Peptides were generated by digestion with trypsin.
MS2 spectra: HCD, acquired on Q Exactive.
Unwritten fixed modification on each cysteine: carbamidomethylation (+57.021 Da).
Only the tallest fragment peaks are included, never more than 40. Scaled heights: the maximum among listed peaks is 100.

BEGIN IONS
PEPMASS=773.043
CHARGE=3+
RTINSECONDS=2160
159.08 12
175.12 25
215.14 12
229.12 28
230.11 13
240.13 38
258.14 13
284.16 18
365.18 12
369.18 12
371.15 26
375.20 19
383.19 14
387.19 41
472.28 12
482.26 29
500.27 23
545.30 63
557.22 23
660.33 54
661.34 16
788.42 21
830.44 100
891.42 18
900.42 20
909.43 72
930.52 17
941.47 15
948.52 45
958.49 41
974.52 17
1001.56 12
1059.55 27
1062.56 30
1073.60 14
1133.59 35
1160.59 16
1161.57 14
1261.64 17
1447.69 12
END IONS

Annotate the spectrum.
| m/z | ion |
|---|---|
| 159.08 | b(2) |
| 175.12 | y(1) |
| 229.12 | int. VE |
| 230.11 | int. TQ |
| 240.13 | b(3)-H2O |
| 258.14 | b(3) |
| 369.18 | b(4)-H2O |
| 371.15 | int. PGTD |
| 375.20 | y(3) |
| 387.19 | b(4) |
| 472.28 | a(5) |
| 482.26 | b(5)-H2O |
| 500.27 | b(5) |
| 545.30 | y(5) |
| 557.22 | int. PGTDGE |
| 660.33 | y(6) |
| 830.44 | y(8) |
| 900.42 | y(18)-H2O++ |
| 909.43 | y(18)++ |
| 941.47 | y(9)-NH3 |
| 958.49 | y(9) |
| 1059.55 | y(10) |
| 1160.59 | y(11) |
| 1261.64 | y(12) |
| 1447.69 | y(14) |

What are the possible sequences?
GTVELPGTDGETTTQGLDGLAER [almost certain, 99%]

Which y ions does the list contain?
y1, y3, y5, y6, y8, y9, y10, y11, y12, y14 and y18.

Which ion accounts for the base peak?
The ion y(8) gives the peak at m/z 830.44; it corresponds to the last 8 residues (GLDGLAER), charge 1+.